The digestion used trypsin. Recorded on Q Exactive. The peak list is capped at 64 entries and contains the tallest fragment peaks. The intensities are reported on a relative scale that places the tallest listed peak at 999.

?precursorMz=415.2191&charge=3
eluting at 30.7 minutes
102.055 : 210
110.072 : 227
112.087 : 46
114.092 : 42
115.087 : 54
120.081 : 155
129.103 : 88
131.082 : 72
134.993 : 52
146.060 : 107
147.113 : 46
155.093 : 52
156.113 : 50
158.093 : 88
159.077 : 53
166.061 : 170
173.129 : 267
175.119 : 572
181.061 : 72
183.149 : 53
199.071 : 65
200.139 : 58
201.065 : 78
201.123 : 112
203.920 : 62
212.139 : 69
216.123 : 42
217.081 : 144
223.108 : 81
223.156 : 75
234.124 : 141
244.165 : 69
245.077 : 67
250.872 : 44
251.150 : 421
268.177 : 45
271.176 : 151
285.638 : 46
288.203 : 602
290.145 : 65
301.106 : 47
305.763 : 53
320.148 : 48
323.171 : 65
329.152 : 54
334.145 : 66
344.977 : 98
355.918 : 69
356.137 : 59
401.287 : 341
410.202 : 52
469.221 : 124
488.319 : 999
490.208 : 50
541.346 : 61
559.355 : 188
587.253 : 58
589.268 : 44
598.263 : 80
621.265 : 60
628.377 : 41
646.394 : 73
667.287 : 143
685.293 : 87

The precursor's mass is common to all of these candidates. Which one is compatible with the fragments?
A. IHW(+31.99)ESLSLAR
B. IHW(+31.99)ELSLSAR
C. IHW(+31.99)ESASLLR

It's C: IHW(+31.99)ESASLLR.

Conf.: 0.90
Peak assignments:
102.06 → imm E
110.07 → imm H
112.09 → imm R-NH3
131.08 → internal SA-CO
158.09 → y1-NH3
159.08 → internal SA
173.13 → internal SL-CO
175.12 → y1
199.07 → internal ES-H2O
201.12 → internal SL
217.08 → internal ES
223.16 → a2
251.15 → b2
271.18 → y2-NH3
288.20 → y2
334.15 → b5-H2O 2+
356.14 → internal HW(+31.99)
401.29 → y3
469.22 → b3
488.32 → y4
541.35 → y5-H2O
559.36 → y5
598.26 → b4
628.38 → y6-H2O
646.39 → y6
667.29 → b5-H2O
685.29 → b5